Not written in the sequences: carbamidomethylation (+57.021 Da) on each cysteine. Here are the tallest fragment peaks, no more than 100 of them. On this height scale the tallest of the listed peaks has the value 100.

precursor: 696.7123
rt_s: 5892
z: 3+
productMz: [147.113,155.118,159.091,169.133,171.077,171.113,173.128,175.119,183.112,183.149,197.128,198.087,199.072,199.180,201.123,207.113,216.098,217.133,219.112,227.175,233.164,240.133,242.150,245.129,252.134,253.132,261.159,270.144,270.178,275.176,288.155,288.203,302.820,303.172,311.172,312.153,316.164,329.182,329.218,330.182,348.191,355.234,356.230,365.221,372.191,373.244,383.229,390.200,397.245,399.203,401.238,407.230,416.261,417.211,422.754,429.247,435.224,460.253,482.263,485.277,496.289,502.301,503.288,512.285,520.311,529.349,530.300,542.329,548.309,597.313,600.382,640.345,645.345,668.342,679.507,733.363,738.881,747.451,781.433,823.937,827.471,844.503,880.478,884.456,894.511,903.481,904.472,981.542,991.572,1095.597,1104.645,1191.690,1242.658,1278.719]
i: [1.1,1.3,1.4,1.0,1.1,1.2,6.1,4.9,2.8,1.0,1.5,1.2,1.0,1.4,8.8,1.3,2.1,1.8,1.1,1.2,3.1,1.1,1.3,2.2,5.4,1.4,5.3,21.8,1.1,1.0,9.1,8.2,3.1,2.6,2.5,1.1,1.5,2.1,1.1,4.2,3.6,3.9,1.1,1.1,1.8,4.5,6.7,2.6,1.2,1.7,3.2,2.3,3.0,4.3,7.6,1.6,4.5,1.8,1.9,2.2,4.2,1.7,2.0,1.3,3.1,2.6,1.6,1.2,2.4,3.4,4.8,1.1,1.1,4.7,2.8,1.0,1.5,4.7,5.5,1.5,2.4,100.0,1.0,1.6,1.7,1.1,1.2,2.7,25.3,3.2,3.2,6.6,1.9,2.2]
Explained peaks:
175.119,y1
198.087,b2-H2O
199.072,b2-NH3
216.098,b2
288.203,y2
311.172,b3-H2O
312.153,b3-NH3
329.182,b3
460.253,y4
482.263,b5-NH3
597.313,y5
668.342,y6
738.881,y13²⁺
781.433,y7
823.937,y15²⁺
880.478,y16²⁺
894.511,y8
981.542,y9
1095.597,y10
1242.658,y11
Hits:
  QSLLGLSFFNSILAHGDLR: strong
Mods: none
Molecular formula: C95H150N26O27
Calculated mass: 2087.1164 Da
Bonds covered: 14 of 18
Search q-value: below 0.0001
From protein: VPS35 endosomal protein-sorting factor-like (Vps35l, Q8BWQ6)
Location: 887-905
Taxon: Mus musculus
Residues the ladder does not order: Q1-S2, G5-L6, S7-F8, G16-D17

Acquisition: Source organism: Mus musculus. Experimental condition: strain: C57BL/6; material: jejunum enterocytes. Digest: trypsin. Spectra were acquired by HCD fragmentation.